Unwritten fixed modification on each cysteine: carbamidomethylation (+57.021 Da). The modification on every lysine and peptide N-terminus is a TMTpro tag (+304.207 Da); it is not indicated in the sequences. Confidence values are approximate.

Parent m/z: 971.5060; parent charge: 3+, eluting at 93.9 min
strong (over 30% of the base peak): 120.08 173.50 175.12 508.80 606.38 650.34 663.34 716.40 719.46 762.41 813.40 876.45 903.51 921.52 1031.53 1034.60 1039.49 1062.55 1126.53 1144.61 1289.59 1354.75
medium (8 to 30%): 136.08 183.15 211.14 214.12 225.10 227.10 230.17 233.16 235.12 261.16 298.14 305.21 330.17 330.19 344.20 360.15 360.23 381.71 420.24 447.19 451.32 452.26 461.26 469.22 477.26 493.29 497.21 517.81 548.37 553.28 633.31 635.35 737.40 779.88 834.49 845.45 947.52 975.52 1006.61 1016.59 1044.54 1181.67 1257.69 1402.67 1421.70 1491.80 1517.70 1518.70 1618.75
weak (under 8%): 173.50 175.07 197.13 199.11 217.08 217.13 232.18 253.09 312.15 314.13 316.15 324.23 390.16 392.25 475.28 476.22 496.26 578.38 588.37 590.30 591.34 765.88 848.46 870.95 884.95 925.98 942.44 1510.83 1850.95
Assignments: 175.12 y(1) +R | 330.19 y(6)²⁺ | 716.40 y(7) +G | 845.45 y(8) +E | 1031.53 y(9) +W | 1144.61 y(10) +I | 1257.69 y(11) +L | 1354.75 y(12) +P | 1491.80 y(13) +H | 1850.95 y(16) +PFD | 925.98 y(16)²⁺ | 420.24 b(1) +D | 477.26 b(2) +G | 663.34 b(3) +W | 762.41 b(4) +V | 876.45 b(5) +N | 975.52 b(6) +V | 1062.55 b(7) +S | 1421.70 b(10) +PFD | 779.88 b(11)²⁺ +H | 884.95 b(13)²⁺ +PL | 737.40 y(13)-H2O²⁺ | 1044.54 b(7)-H2O | 392.25 a(1) | 635.35 a(3) | 848.46 a(5) | 947.52 a(6) | 324.23 int. PLI | 360.15 int. PFD | 447.19 int. SPFD | 497.21 int. PFDH | 120.08 imm. F | 305.21 intact tag
Likeliest peptide: DGWVNVSPFDHPLIWEGNASLVR [99%]
Monoisotopic mass: 2911.4942 Da | Share of listed intensity explained: 42% | Bond coverage: 16 of 22 | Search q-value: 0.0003 | Protein: Serine dehydratase-like (Sdsl, A0A6N3IN21) | Residues the ladder does not order: P8-D10, N18-V22

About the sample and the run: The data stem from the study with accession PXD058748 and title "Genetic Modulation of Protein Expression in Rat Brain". In terms of species, the sample is from Rattus norvegicus. Sample details: material: whole brain. Proteins were subjected to digestion with trypsin. Fragmentation: HCD; instrument: Orbitrap Fusion.